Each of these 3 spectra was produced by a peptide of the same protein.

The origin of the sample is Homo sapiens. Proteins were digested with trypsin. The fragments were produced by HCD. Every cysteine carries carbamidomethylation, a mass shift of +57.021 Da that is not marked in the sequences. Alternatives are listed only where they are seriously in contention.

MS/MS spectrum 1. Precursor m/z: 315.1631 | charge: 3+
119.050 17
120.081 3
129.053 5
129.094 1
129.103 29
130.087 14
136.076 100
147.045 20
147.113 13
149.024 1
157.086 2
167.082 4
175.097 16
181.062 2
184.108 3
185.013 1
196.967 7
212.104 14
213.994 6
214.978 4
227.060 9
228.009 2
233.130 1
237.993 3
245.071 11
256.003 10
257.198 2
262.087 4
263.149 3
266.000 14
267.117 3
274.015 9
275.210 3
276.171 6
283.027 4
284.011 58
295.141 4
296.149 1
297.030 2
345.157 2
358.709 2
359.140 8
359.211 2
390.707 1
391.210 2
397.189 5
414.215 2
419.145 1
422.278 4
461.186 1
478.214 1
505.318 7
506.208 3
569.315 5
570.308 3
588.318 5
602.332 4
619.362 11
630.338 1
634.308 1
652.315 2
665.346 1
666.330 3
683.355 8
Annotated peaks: imm F 120.081 | y1-H2O 129.103 | y1-NH3 130.087 | imm Y 136.076 | y1 147.113 | a2 233.130 | y2-H2O 257.198 | y2 275.210 | y6-CH4SO 2+ 358.709 | internal PNM[Oxidation] 359.140 | y6 2+ 390.707 | y3 422.278 | y4-CH4SO 505.318 | internal PNM[Oxidation]F 506.208 | y4 569.315 | y5-CH4SO 619.362 | internal PNM[Oxidation]FK 634.308 | y5-NH3 666.330 | y5 683.355
Proposed peptide: YPNM[Oxidation]FKK
Confidence in the match: 99%

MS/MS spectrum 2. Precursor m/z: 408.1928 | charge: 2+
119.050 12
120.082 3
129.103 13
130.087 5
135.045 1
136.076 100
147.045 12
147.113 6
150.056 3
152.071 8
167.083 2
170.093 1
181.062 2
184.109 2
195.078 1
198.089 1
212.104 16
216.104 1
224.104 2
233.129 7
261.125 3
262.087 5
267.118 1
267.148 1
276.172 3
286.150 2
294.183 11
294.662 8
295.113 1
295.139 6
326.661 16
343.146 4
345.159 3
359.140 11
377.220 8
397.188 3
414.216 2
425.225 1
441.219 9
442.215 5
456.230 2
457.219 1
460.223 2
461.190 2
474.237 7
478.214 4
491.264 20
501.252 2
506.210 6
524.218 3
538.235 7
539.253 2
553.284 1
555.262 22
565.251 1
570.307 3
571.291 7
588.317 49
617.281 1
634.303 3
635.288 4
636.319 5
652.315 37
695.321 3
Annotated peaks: imm F 120.082 | y1-H2O 129.103 | y1-NH3 130.087 | imm Y 136.076 | y1 147.113 | internal PN-CO 184.109 | internal PN 212.104 | a2 233.129 | b2 261.125 | internal NM[Oxidation] 262.087 | internal M[Oxidation]F-CO 267.118 | y2-H2O 276.172 | y2 294.183 | y5-CH4SO 2+ 294.662 | internal M[Oxidation]F 295.113 | y5 2+ 326.661 | internal PNM[Oxidation] 359.140 | y3-CH4SO 377.220 | y3 441.219 | y4-CH4SO 491.264 | internal PNM[Oxidation]F 506.210 | y4-NH3 538.235 | y4 555.262 | y5-CH4SO 588.317 | y5-NH3 635.288 | y5 652.315
Proposed peptide: YPNM[Oxidation]FK
Confidence in the match: 99%

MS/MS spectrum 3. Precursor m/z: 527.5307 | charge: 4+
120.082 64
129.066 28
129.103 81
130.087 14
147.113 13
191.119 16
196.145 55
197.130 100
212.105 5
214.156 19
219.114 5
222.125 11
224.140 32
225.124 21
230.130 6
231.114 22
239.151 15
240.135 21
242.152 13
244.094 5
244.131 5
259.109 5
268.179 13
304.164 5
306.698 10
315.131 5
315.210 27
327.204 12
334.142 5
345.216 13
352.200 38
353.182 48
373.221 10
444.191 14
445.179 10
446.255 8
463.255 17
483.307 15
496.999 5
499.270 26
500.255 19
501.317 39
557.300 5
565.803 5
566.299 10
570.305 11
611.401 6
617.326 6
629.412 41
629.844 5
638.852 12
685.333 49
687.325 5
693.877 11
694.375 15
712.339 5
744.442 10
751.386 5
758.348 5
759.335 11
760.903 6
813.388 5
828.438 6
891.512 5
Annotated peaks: imm F 120.082 | y1-H2O 129.103 | y1-NH3 130.087 | y1 147.113 | internal FA-CO 191.119 | a2 214.156 | internal FA 219.114 | b2-H2O 224.140 | b2-NH3 225.124 | b2 242.152 | internal DQ 244.094 | internal N[Deamidated]K 244.131 | y5-NH3 2+ 306.698 | internal ADQ 315.131 | y5 2+ 315.210 | y3-H2O 327.204 | internal FAD 334.142 | y3 345.216 | b3-H2O 352.200 | b3-NH3 353.182 | y7 2+ 446.255 | y4-H2O 483.307 | b4-H2O 499.270 | b4-NH3 500.255 | y4 501.317 | y9-H2O 2+ 565.803 | y9-NH3 2+ 566.299 | b5-H2O 570.305 | y5-H2O 611.401 | y5 629.412 | y10-H2O 2+ 629.844 | y10 2+ 638.852 | b6-H2O 685.333 | y11-H2O 2+ 693.877 | y11-NH3 2+ 694.375 | y6 744.442 | y12-H2O 2+ 751.386 | b7-H2O 813.388 | y7 891.512
Proposed peptide: QIQFADQKQEFN[Deamidated]KRPTK
Confidence in the match: 99%

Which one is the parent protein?
Adenosylhomocysteinase 3 (AHCYL2, Q96HN2).

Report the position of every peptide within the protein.
QIQFADQKQEFNKRPTK (122-138), YPNMFK (322-327), YPNMFKK (322-328).

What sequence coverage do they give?
Sequence coverage: 24/611 residues, 4%.